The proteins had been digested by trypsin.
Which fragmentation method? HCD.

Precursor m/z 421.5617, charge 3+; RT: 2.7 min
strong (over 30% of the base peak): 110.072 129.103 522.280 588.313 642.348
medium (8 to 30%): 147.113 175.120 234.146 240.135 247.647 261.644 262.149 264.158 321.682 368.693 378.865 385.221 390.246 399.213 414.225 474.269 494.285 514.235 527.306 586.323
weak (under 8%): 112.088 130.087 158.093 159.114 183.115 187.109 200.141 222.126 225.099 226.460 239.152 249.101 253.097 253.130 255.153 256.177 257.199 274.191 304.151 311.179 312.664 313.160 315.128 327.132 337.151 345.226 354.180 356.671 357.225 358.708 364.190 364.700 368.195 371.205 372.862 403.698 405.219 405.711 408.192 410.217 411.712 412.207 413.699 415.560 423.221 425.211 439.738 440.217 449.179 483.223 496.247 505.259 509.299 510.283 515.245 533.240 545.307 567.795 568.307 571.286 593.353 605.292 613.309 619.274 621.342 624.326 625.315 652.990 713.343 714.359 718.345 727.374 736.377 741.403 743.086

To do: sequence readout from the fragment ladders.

A neutral mass of 1261.663 Da follows from the precursor at m/z 421.5617 with charge 3+.

The y ions, taken from the C-terminus, build up from water plus a proton (19.018):
y1 147.113: +128.095 = K
y3 390.246: +243.133 = possibly D + K, or R + S
y4 527.306: +137.060 = H
y6 741.403: +214.097 = possibly D + V
From the last y ion to the whole peptide (MH+): 521.27 = an unread stretch

From a start of one proton (1.007), the b ions read from the N-terminal end:
b2 256.177: +255.170 = possibly R + V
b3 385.221: +129.044 = E
b4 522.280: +137.059 = H
b5 621.342: +99.062 = V
b6 736.377: +115.035 = D

From these steps alone: [255.170 Da]EHVDH[243.133 Da]K.

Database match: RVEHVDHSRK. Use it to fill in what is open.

255.170 Da is RV, whose residues add up to 255.170.
243.133 Da is SR, whose residues add up to 243.133.
Its calculated mass is 1261.664 Da, and the precursor gives 1261.663.

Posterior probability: 0.99
Fragment ions: 147.113 is y1; 390.246 is y3; 527.306 is y4; 264.158 is y4^2; 741.403 is y6; 371.205 is y6^2; 439.738 is y7^2; 256.177 is b2; 385.221 is b3; 522.280 is b4; 261.644 is b4^2; 621.342 is b5; 311.179 is b5^2; 736.377 is b6; 368.693 is b6^2; 129.103 is y1-18; 130.087 is y1-17; 509.299 is y4-18; 510.283 is y4-17; 255.153 is y4-18^2; 624.326 is y5-18; 312.664 is y5-18^2; 313.160 is y5-17^2; 239.152 is b2-17; 368.195 is b3-17; 505.259 is b4-17; 253.130 is b4-17^2; 357.225 is a3; 494.285 is a4; 593.353 is a5; 415.560 is prec-18^3; 110.072 is imm. H; 112.088 is imm. R-17